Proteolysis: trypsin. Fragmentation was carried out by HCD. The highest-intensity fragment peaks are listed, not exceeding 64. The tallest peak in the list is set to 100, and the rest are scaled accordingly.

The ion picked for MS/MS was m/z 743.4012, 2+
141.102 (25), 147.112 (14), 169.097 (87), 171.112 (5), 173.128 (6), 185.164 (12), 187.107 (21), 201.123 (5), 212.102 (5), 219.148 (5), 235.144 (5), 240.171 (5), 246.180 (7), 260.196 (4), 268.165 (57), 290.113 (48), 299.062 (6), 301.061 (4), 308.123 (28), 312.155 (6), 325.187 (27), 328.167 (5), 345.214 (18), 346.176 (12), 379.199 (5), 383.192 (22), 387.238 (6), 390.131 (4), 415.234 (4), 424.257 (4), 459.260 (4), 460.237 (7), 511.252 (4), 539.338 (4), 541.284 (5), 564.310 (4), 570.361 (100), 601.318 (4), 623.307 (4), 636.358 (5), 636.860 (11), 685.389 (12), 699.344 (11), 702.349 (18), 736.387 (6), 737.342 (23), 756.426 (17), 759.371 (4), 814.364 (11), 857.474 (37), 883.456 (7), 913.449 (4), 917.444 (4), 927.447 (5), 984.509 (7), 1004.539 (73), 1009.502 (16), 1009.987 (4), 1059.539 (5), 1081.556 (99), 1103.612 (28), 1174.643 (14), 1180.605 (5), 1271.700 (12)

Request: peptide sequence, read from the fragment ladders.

Precursor (2+) at m/z 743.4012: neutral mass 1484.788 Da.

Start at 19.018 (water plus a proton) and follow the y series from the C-terminus:
y1 147.112: +128.094 = K
y2 246.180: +99.068 = V
y(n) 570.361: +324.181 = an unassigned stretch
y(n) 685.389: +115.028 = D
y(n) 756.426: +71.037 = A
y(n) 857.474: +101.048 = T
y(n) 1004.539: +147.065 = F
y(n) 1103.612: +99.073 = V
y(n) 1174.643: +71.031 = A
y(n) 1271.700: +97.057 = P
Interval from the last y ion to the full peptide (MH+): 214.10 = a mass that would fit D + V

The b ladder begins at 1.007 (a proton) and is read from the N-terminus:
b(n) 312.155: +311.148 = an unassigned stretch
b(n) 383.192: +71.037 = A

The steps fix [gap 214.10]PAVFTAD[gap 324.181]VK, where a mass stands for residues that they leave open.

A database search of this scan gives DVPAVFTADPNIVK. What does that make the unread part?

214.10: DV, 214.095 by calculation
324.181: PNI, 324.180 by calculation
The peptide's calculated mass is 1484.787 Da.

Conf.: 0.99
Assignments: 147.112 -> y1; 246.180 -> y2; 570.361 -> y5; 685.389 -> y6; 756.426 -> y7; 857.474 -> y8; 1004.539 -> y9; 1103.612 -> y10; 1174.643 -> y11; 1271.700 -> y12; 636.358 -> y12^2; 312.155 -> b3; 383.192 -> b4; 187.107 -> a2; 268.165 -> internal VPA; 325.187 -> internal PNI; 415.234 -> internal PAVF; 424.257 -> internal PNIV
Apparently also in the isolation window: GSYVPTFIYDPTK (2+, m/z 744.37): 308.123 -> b3; 345.214 -> y3; 460.237 -> y4; 623.307 -> y5; 736.387 -> y6; 883.456 -> y7; 984.509 -> y8; 1081.556 -> y9